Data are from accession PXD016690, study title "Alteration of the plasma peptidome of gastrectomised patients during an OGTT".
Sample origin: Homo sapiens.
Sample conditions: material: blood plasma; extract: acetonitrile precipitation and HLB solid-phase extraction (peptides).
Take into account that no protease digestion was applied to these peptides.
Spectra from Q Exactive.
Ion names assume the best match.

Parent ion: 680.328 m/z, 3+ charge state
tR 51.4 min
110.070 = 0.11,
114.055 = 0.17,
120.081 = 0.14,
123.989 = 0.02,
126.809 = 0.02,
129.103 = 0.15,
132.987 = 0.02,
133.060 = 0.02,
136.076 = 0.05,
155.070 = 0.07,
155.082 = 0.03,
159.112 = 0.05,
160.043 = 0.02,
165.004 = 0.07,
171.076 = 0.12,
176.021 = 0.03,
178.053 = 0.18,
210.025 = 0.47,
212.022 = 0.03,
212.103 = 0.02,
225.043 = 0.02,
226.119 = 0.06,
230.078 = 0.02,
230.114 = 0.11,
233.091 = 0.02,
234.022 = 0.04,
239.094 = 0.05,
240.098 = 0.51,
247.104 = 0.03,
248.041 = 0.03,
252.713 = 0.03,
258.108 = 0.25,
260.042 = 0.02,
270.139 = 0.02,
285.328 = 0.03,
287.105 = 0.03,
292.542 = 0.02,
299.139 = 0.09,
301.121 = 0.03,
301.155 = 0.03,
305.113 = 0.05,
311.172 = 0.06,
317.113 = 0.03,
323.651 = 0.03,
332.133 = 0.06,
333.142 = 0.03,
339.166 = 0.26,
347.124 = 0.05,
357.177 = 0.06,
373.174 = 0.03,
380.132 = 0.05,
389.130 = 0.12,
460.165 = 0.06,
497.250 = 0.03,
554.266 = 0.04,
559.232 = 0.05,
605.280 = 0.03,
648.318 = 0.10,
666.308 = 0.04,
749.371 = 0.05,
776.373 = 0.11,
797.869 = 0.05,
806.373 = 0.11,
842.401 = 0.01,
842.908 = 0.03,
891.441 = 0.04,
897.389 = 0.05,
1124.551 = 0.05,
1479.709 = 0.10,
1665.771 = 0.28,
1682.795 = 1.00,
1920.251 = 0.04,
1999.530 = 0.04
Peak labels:
mz,ion
133.060,y1 +N
247.104,y2 +N
497.250,y4 +HL
554.266,y5 +G
897.389,y8 +LDD
1124.551,y10 +VK
806.373,y15(2+)
1682.795,y16 +A
891.441,y17(2+) +V
114.055,b1 +[Acetyl]-A
171.076,b2 +G
258.108,b3 +S
357.177,b4 +V
230.078,y2-NH3
1479.709,y14-NH3
797.869,y15-NH3(2+)
1665.771,y16-NH3
240.098,b3-H2O
339.166,b4-H2O
230.114,a3
373.174,int(SVAD)
389.130,int(ADSD)
110.070,imm H
Peptide call: [Acetyl]-AGSVADSDAVVKLDDGHLNN
ID confidence: 0.99
Molecular formula: C84H135N25O34
Cleavages seen: 11 of 19
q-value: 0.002
Stretches of unproven order: D6-V10, V11-K12, L13-D15, H17-L18